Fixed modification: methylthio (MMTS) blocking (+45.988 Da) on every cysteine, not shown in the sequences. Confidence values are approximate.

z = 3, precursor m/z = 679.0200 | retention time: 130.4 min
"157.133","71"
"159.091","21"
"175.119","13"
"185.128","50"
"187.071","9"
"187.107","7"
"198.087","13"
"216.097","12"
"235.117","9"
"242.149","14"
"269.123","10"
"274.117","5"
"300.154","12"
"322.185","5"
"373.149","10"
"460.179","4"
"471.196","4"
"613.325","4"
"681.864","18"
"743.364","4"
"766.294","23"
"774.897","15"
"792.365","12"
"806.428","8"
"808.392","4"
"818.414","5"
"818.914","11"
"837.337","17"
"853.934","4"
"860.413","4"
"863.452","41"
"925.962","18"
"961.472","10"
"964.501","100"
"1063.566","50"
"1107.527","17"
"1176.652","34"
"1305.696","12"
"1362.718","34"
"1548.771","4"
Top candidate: LAGSASWGELVTGKPQMFR - confident
Modifications: none
Chemical formula: C91H143N25O26S
Mass error: +1.2 ppm
Explained intensity: 82%
Bonds covered: 15 of 18
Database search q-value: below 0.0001
Species: Saccharomyces cerevisiae
Neutral mass: 2034.038 Da
Stretches of unproven order: K14-M17
Peak identities:
"157.133","71" <a2>
"159.091","21" <immonium W>
"175.119","13" <y1>
"185.128","50" <b2>
"187.071","9" <internal-GE>
"187.107","7" <?>
"198.087","13" <internal-AGS-H2O>
"216.097","12" <internal-AGS>
"235.117","9" <?>
"242.149","14" <b3>
"269.123","10" <?>
"274.117","5" <internal-SW>
"300.154","12" <internal-GEL>
"322.185","5" <y2>
"373.149","10" <internal-WGE>
"460.179","4" <internal-SWGE>
"471.196","4" <?>
"613.325","4" <?>
"681.864","18" <y12 2+>
"743.364","4" <?>
"766.294","23" <?>
"774.897","15" <y13 2+>
"792.365","12" <?>
"806.428","8" <y6>
"808.392","4" <?>
"818.414","5" <y14 2+>
"818.914","11" <?>
"837.337","17" <?>
"853.934","4" <y15 2+>
"860.413","4" <?>
"863.452","41" <y7>
"925.962","18" <y17 2+>
"961.472","10" <y18 2+>
"964.501","100" <y8>
"1063.566","50" <y9>
"1107.527","17" <?>
"1176.652","34" <y10>
"1305.696","12" <y11>
"1362.718","34" <y12>
"1548.771","4" <?>

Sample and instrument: organism=Saccharomyces cerevisiae. The sample: material: whole cell lysate, affinity pulldown eluate; medium: YPD; time: mid-exponential phase. The digestion used trypsin. The mass spectrometer used for acquisition was Q Exactive.